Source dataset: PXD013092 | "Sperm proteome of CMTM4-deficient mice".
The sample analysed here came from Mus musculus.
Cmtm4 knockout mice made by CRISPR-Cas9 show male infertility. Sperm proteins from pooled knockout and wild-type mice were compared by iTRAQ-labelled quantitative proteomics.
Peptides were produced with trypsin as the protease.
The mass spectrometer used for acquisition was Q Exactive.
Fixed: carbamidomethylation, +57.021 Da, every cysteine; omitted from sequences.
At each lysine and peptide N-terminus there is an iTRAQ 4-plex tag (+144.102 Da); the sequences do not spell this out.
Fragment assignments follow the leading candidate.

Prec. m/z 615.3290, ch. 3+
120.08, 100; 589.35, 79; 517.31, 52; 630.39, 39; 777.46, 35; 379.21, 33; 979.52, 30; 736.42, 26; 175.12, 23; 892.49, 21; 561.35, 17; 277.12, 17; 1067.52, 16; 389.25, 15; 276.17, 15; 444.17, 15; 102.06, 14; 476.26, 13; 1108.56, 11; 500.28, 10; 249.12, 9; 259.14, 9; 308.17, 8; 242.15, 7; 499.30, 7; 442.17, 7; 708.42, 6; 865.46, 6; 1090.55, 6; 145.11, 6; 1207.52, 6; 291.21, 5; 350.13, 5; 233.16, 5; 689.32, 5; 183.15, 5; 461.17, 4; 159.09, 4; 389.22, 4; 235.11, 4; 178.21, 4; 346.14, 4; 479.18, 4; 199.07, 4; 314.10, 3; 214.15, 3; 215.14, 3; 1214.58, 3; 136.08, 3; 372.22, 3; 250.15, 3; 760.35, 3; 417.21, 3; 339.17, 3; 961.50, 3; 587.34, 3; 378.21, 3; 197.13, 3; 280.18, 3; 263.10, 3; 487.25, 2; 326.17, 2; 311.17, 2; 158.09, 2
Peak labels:
* 175.12 = y1 +R
* 276.17 = y2 +T
* 389.25 = y3 +I
* 517.31 = y4 +Q
* 630.39 = y5 +I
* 777.46 = y6 +F
* 892.49 = y7 +D
* 979.52 = y8 +S
* 1108.56 = y9 +E
* 308.17 = b1 +Y
* 379.21 = b2 +A
* 476.26 = b3 +P
* 589.35 = b4 +I
* 736.42 = b5 +F
* 865.46 = b6 +E
* 1067.52 = b8 +SD
* 1214.58 = b9 +F
* 158.09 = y1-NH3
* 259.14 = y2-NH3
* 372.22 = y3-NH3
* 499.30 = y4-H2O
* 500.28 = y4-NH3
* 250.15 = y4-H2O^2+
* 961.50 = y8-H2O
* 1090.55 = y9-H2O
* 280.18 = a1
* 561.35 = a4
* 708.42 = a5
* 197.13 = int. IT-H2O
* 214.15 = int. IQ-CO
* 215.14 = int. IT
* 235.11 = int. DF-CO
* 242.15 = int. IQ
* 249.12 = int. FE-CO
* 263.10 = int. DF
* 277.12 = int. FE
* 350.13 = int. SDF
* 389.22 = int. FIQ
* 479.18 = int. FESD
* 487.25 = int. PIFE
* 689.32 = int. PIFESD
* 102.06 = imm. E
* 120.08 = imm. F
* 136.08 = imm. Y
* 145.11 = whole tag
Candidates, best first:
#1 YAPIFESDFIQITR (high, 99%)
PTMs: only the fixed ones; Molecular formula: C84[13C]3H130N19[15N]O24; Precursor error: +0.8 ppm; Share of listed intensity explained: 89%; Backbone bonds with an ion: 13 of 13; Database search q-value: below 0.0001; Protein's organism: Mus musculus; Precursor neutral mass: 1842.965 Da; Residues whose order the peaks leave open: none